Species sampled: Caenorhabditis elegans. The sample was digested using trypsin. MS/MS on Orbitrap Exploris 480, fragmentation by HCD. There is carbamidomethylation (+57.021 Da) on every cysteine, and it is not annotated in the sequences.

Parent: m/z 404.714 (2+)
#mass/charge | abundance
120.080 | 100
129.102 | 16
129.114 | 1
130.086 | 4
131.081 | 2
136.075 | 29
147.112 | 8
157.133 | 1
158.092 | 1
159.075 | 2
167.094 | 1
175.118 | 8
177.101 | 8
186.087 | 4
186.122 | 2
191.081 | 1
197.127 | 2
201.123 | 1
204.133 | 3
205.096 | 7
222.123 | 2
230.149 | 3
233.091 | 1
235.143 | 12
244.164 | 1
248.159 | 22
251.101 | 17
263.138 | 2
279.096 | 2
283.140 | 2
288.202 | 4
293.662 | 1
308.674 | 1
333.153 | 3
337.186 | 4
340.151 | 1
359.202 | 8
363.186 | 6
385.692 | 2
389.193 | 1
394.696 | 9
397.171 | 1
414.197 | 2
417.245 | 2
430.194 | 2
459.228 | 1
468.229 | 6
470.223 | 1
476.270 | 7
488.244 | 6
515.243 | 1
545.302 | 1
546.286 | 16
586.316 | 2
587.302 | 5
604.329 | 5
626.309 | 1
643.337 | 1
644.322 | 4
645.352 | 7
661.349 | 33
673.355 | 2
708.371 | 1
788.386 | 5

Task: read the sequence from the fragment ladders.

Charge 2+ and m/z 404.714 put the neutral mass of the precursor at 807.413 Da.

y ions read from the C-terminal end; the starting point is water plus a proton (19.018):
y1 147.112: +128.094 = K
y2 248.159: +101.047 = T
y3 363.186: +115.027 = D
y4 476.270: +113.084 = L/I
y5 604.329: +128.059 = Q
y6 661.349: +57.020 = G
From: last y ion; to: whole peptide (MH+); difference: 147.07 = F

b ladder (N-terminus first), start = proton (1.007):
b2 205.096: +204.089 = a gap (could be F + G, in either order)
b3 333.153: +128.057 = Q

Peptide: FGQLDTK | calculated mass: 807.413 Da. The mass differences alone cannot distinguish L from I.

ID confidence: very high, 99%
Ions assigned:
immonium F: 120.08
y1-H2O: 129.10
y1-NH3: 130.09
y1: 147.11
internal GQ-CO: 158.09
a2: 177.10
internal GQ: 186.09
b2: 205.10
y2-H2O: 230.15
y2: 248.16
y5-H2O++: 293.66
b3: 333.15
y3: 363.19
internal GQLD: 414.20
y4: 476.27
y5-H2O: 586.32
y5-NH3: 587.30
y5: 604.33
y6-H2O: 643.34
y6-NH3: 644.32
y6: 661.35